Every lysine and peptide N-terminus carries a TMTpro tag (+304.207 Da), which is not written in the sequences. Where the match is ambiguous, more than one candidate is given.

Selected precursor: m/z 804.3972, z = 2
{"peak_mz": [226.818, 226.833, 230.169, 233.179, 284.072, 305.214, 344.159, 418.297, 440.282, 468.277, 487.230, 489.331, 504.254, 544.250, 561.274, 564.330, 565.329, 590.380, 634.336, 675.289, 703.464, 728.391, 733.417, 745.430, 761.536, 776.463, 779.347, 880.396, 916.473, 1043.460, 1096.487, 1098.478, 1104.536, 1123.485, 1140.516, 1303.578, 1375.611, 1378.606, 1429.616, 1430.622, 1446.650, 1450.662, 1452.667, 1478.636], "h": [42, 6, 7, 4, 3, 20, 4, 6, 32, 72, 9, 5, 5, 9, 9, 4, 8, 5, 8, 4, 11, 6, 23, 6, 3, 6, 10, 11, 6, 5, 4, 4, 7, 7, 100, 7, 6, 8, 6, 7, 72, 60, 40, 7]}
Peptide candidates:
#1 YPYTSMGPMTR, probability 99%
Molecular formula: C65[13C]7H111N15[15N]2O20S2
Calculated mass: 1606.7808 Da
Share of listed intensity explained: 47%
Bonds covered: 7 of 10
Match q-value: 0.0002
Measured neutral mass: 1606.780 Da
Residues the ladder does not order: P8-R11
Matched peaks: 1140.516 is y10; 468.277 is b1; 440.282 is a1; 305.214 is whole tag; 880.396 is y8; 779.347 is y7; 561.274 is y5; 544.250 is y5-17; 487.230 is y4-17; 565.329 is b2; 1123.485 is y10-17; 1104.536 is b7; 916.473 is b5; 728.391 is b3; 1043.460 is y9; 504.254 is y4; 675.289 is y6-17

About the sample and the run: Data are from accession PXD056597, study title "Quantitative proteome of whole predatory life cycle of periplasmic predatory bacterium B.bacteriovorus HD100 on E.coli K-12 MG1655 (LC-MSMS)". Species: Bdellovibrio bacteriovorus HD100. Sample conditions: strain: HD100 and K-12 MG1655; material: cell pellet; genotype: wild type; medium: Ca/HEPES buffer. The digest was prepared with trypsin. The mass spectrometer was Orbitrap Fusion Lumos.